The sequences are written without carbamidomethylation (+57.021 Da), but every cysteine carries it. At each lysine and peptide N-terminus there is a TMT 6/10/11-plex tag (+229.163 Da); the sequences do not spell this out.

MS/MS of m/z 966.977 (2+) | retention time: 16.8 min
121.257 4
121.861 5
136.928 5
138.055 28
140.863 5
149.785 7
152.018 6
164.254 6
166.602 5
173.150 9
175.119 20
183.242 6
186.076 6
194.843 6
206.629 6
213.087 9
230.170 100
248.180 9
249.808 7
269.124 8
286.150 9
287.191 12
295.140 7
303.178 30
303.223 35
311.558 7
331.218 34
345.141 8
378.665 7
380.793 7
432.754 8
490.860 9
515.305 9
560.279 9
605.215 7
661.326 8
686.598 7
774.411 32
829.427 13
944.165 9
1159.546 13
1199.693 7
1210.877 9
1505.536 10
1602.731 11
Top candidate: TPSQEGSQDLTQEQR
Confidence in the match: 0.99
Not ruled out: -
Modifications: only the fixed ones; Calculated monoisotopic mass: 1931.9388 Da; Bond coverage: 8 of 14; Source protein: Peroxisomal ATPase PEX1 (Pex1, D3ZZB2); Protein's organism: Rattus norvegicus; Order not shown by the fragments: P2-S3, Q4-G6, S7-D9, Q12-E13
Ion assignments: y(1) at 175.119 | intact tag at 230.170 | y(2)-NH3 at 286.150 | y(2) at 303.178 | a(1) at 303.223 | b(1) at 331.218 | internal SQE at 345.141 | b(3) at 515.305 | y(4) at 560.279 | y(5) at 661.326 | y(6) at 774.411 | b(6) at 829.427 | b(9) at 1159.546 | y(14) at 1602.731

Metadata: Organism(s): Rattus norvegicus. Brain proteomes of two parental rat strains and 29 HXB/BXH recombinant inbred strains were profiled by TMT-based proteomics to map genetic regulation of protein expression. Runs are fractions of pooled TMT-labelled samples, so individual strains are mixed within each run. Conditions of this sample: material: whole brain. Digestion protease: trypsin. The measurements used Orbitrap Fusion as the mass spectrometer and HCD for fragmentation.